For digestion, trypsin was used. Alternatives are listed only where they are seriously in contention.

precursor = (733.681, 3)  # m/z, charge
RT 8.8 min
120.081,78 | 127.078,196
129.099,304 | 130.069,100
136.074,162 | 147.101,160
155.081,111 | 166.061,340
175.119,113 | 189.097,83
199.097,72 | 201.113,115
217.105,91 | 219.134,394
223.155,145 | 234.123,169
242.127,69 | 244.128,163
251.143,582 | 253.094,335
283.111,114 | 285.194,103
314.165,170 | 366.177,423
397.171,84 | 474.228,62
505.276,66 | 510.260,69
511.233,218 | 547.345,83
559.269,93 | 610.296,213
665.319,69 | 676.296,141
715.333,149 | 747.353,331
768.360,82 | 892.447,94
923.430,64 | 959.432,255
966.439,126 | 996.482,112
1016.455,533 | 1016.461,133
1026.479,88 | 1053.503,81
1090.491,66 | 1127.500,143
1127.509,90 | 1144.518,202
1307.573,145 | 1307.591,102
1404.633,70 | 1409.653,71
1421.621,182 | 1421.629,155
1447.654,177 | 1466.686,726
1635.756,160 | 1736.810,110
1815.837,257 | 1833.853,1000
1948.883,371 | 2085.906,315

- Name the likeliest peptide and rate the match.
  IHDPTTLNYQGPDHGSQYR, very strong

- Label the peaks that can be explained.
  imm. Y	136.07
internal-GP	155.08
y1	175.12
a2	223.16
internal-HD	253.09
b3	366.18
y5	610.30
b6	665.32
y6	747.35
b8	892.45
y8	959.43
y17-NH3^2+	966.44
y9	1016.46
y10-NH3	1127.50
y10	1144.52
y11	1307.57
y12	1421.62
y14	1635.76
y15	1736.81
y16-H2O	1815.84
y16	1833.85
y17	1948.88

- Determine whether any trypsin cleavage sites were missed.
  Zero missed sites.

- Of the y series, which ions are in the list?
  y1, y5, y6, y8, y9, y10, y11, y12, y14, y15, y16 and y17.